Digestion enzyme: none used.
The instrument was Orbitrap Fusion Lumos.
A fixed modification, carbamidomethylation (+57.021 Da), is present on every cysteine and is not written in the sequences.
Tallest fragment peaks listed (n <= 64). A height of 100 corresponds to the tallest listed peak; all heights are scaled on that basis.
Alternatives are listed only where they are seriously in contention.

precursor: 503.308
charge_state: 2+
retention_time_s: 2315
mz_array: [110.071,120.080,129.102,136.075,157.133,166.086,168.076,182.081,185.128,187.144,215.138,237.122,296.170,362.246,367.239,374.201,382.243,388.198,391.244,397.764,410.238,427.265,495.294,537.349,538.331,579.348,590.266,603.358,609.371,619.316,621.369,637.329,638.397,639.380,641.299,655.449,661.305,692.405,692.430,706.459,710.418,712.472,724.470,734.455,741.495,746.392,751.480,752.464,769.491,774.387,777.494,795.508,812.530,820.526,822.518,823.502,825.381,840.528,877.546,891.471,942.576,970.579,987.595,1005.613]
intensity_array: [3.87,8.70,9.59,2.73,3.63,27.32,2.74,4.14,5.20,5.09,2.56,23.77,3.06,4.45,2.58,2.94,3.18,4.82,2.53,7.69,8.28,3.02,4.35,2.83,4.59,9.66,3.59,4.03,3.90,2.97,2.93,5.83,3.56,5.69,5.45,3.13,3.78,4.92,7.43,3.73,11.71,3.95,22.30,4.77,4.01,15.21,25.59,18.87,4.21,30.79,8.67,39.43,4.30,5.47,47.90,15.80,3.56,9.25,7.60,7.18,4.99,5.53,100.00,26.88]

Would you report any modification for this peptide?
No modification to report.

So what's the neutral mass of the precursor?
1004.601 Da, the result of (m/z minus 1.00728) times 2.

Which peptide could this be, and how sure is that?
QGKIKTIAF
Confidence: 0.99

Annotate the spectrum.
120.080 immonium F, 166.086 y1, 168.076 b2-H2O, 237.122 y2, 296.170 b3-H2O, 410.238 b4-NH3, 427.265 b4, 537.349 b5-H2O, 538.331 b5-NH3, 579.348 y5, 638.397 b6-H2O, 639.380 b6-NH3, 692.430 y6, 741.495 a7, 751.480 b7-H2O, 752.464 b7-NH3, 769.491 b7, 812.530 a8, 820.526 y7, 822.518 b8-H2O, 823.502 b8-NH3, 840.528 b8, 877.546 y8

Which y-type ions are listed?
y1, y2, y5, y6, y7 and y8.

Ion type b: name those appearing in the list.
b4, b7 and b8.

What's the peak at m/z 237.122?
Identity of m/z 237.122: y2 - the last 2 residues (AF), charge 1+.

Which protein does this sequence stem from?
Pumilio homolog 3 (PUM3, Q15397, Homo sapiens), residues 167 to 175.